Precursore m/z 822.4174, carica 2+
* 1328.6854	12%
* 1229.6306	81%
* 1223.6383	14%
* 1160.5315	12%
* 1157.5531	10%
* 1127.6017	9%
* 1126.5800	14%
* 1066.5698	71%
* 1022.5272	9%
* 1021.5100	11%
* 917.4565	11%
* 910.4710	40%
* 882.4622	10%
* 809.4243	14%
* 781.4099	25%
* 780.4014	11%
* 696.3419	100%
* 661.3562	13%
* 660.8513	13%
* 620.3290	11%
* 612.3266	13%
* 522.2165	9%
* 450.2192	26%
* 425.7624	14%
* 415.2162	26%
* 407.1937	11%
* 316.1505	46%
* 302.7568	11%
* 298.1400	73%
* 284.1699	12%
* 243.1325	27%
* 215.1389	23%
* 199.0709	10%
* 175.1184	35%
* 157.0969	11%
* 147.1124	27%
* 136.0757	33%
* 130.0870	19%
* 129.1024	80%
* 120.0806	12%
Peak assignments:
175.1184	y1+
696.3419	y6+
809.4243	y7+
910.4710	y8+
1066.5698	y10+
1229.6306	y11+
1328.6854	y12+
316.1505	b3+
415.2162	b4+
199.0709	b2-H2O+
298.1400	b3-H2O+
129.1024	int GV-CO
157.0969	int GV
215.1389	int TI
136.0757	imm Y
Best hit: DTVVYGVTIPHTEGR
Conf.: highly likely
Formula: C72H114N20O24
Calculated mass: 1642.8315 Da
Mass error: -6.8 ppm
Intensity explained: 65%
Bond coverage: 7 of 14
Species: Drosophila melanogaster
Measured neutral mass: 1642.820 Da

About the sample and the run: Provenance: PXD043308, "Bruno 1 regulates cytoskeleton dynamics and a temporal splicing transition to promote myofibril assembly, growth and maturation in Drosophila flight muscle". The sample is from Drosophila melanogaster. The sample: material: flight muscle. The sample was digested using trypsin. Instrument: Q Exactive HF; fragmentation: HCD.